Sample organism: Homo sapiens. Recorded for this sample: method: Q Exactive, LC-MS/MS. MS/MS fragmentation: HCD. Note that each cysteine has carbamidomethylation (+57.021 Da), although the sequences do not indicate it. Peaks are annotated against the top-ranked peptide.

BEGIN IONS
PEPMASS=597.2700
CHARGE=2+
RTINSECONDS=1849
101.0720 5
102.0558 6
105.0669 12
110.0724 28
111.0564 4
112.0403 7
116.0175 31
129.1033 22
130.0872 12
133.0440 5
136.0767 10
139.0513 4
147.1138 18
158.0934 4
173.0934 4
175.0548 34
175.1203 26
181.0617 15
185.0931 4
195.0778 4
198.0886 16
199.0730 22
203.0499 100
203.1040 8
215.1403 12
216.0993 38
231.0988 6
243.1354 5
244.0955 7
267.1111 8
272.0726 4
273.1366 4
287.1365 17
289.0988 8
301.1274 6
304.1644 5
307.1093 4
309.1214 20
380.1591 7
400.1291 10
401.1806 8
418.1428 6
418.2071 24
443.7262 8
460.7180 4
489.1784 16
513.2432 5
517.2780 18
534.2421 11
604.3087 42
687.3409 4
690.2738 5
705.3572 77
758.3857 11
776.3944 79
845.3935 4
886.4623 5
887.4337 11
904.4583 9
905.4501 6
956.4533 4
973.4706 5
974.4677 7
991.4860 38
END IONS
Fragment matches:
y1 +R	175.12
y2 +E	304.16
y3 +N	418.21
y4 +V	517.28
y5 +S	604.31
y6 +T	705.36
y7 +A	776.39
y8 +Q	904.46
y9 +S	991.49
b1 +(+42.01)-C	203.05
b3 +SQ	418.14
b4 +A	489.18
y1-NH3	158.09
y2-NH3	287.14
y3-NH3	401.18
y6-H2O	687.34
y7-H2O	758.39
y8-NH3	887.43
y8-H2O(2+)	443.73
y9-H2O	973.47
y9-NH3	974.47
b2-H2O	272.07
b3-H2O	400.13
a1	175.05
internal-AT	173.09
internal-SQ-H2O	198.09
internal-SQ	216.10
internal-NE	244.10
immonium Q	101.07
immonium E	102.06
immonium C(cam)	133.04
Top hit: (+42.01)-CSQATSVNER
Confidence in the match: secure
Alternatives: none
Modifications: acetylation on the N-terminus | Elemental formula: C45H76N16O20S | Precursor mass error: +9.4 ppm | Share of listed intensity explained: 67% | Bonds covered: 9 of 9 | Organism: Homo sapiens | Measured neutral mass: 1192.525 Da